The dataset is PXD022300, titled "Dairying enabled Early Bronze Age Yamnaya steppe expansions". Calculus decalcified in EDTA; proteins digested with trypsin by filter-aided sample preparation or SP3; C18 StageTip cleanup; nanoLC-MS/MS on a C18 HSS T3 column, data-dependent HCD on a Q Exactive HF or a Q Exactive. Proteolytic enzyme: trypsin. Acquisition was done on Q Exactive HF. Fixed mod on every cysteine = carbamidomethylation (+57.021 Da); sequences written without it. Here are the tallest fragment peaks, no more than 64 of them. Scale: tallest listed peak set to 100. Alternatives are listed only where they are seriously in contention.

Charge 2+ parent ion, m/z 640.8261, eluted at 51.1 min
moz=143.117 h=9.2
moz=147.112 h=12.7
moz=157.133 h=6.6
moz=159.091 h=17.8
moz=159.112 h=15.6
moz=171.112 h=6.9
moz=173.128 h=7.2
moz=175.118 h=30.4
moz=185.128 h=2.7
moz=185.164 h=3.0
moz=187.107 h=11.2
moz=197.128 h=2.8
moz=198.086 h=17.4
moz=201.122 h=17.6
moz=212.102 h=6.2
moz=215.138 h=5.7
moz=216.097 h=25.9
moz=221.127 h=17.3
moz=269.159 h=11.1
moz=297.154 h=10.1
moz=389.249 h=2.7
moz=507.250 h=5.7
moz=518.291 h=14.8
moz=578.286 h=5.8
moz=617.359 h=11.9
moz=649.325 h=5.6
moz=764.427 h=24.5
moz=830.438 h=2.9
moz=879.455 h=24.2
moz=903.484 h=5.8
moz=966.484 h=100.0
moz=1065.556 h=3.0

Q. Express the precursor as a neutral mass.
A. With 1.00728 as the proton mass, (m/z − 1.00728) × 2 = 1279.638 Da.

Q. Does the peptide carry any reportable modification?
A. No.

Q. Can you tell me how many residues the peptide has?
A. It has 12 residues.

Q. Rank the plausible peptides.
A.
1. GASVSDFVELTR (0.99)

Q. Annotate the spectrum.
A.
* 159.11 = internal-SV-CO
* 175.12 = y1
* 187.11 = internal-SV
* 197.13 = internal-LT-H2O
* 198.09 = b3-H2O
* 215.14 = internal-LT
* 216.10 = b3
* 297.15 = b4-H2O
* 389.25 = y3
* 518.29 = y4
* 617.36 = y5
* 764.43 = y6
* 879.46 = y7
* 966.48 = y8
* 1065.56 = y9